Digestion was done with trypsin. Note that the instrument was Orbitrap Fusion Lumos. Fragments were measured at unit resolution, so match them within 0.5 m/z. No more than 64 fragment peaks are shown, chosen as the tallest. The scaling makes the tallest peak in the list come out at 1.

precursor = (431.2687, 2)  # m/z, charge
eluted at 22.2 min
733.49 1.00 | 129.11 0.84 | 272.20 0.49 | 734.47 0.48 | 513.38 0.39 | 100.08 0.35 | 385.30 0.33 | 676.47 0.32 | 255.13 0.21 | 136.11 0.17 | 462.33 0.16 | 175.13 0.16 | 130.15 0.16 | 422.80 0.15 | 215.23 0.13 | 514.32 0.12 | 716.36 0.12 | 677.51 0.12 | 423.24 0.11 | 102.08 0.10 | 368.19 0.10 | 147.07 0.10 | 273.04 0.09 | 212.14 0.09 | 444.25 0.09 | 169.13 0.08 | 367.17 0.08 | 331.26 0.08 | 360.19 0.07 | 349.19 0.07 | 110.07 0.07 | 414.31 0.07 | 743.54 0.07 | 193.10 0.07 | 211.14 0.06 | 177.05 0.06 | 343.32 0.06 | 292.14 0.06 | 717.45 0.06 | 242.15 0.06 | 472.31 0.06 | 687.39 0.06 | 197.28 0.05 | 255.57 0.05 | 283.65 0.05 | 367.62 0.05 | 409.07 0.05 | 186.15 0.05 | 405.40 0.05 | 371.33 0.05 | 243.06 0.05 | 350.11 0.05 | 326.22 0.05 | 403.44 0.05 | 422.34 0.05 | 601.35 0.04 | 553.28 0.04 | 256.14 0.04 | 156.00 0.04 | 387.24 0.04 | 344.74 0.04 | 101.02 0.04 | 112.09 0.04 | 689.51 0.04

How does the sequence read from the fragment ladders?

Given a precursor m/z of 431.2687 and a charge of 2+, the neutral mass equals 860.523 Da.

The y ladder begins at 19.018 (water plus a proton) and is read from the C-terminus:
y1 175.13: +156.11 = R
y2 272.20: +97.07 = P
y3 385.30: +113.10 = L/I
y4 513.38: +128.08 = K/Q
y5 676.47: +163.09 = Y
y6 733.49: +57.02 = G
Subtracting the last y ion from MH+: 128.04 = K/Q

Starting from a proton (1.007), the b series reads from the N-terminus:
b2 186.15: +185.14 = a gap that could be A + N, or G + K/Q
b3 349.19: +163.04 = Y
b 687.39: +338.20 = a gap of unknown composition
The gap from the last b ion to the whole peptide (MH+, less water) is 156.13, which corresponds to R

It matches KGYKLPR, which is 860.523 Da by calculation. Note that the steps do not separate L from I or K from Q.

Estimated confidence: 99%
Ion assignments: 136.11: Imm-Y; 169.13: b2-NH3; 175.13: y1; 186.15: b2; 255.13: y2-NH3; 272.20: y2; 331.26: b3-H2O; 349.19: b3; 368.19: y3-NH3; 385.30: y3; 422.34: p-H2O²⁺; 513.38: y4; 514.32: y4 iso1; 676.47: y5; 677.51: y5 iso1; 687.39: b6; 716.36: y6-NH3; 717.45: y6-NH3 iso1; 733.49: y6; 734.47: y6 iso1